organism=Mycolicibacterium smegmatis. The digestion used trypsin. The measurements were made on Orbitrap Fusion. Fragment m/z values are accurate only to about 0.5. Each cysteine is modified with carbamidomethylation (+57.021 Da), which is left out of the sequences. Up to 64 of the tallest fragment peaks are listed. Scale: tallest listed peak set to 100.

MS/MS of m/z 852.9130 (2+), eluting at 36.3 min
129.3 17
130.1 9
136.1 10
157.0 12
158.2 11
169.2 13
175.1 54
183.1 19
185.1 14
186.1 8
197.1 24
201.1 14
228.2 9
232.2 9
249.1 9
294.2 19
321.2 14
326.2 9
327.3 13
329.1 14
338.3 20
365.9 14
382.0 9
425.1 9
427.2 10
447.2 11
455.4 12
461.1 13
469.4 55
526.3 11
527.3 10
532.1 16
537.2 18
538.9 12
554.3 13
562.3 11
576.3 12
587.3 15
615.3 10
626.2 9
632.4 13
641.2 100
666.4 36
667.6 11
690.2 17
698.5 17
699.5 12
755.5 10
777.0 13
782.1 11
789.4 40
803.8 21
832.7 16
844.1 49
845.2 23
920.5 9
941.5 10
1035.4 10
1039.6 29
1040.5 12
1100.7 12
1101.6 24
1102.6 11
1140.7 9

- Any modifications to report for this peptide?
  No, there is none to report.

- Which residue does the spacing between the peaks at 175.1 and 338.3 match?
  The residue matching the gap of 163.2 is tyrosine (Y), residue mass 163.1.

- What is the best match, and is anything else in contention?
  - VPIDEVDRDEAQYR - firm, 99%

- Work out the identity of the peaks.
  y10^2 641.2; y7^2 469.4; y1 175.1; parent-H2O^2 844.1; y5 666.4; b9 1039.6; b2 197.1; y2 338.3; y4 537.2; y11^2 698.5; y2-NH3 321.2; a2 169.2; b5 554.3; b9 isotope 1040.5; y5 isotope 667.6; a5 526.3; y8-NH3 1035.4; Imm-Y 136.1

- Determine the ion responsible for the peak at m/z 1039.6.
  The ion observed at m/z 1039.6 is b9. It represents the first 9 residues (VPIDEVDRD), charge 1+.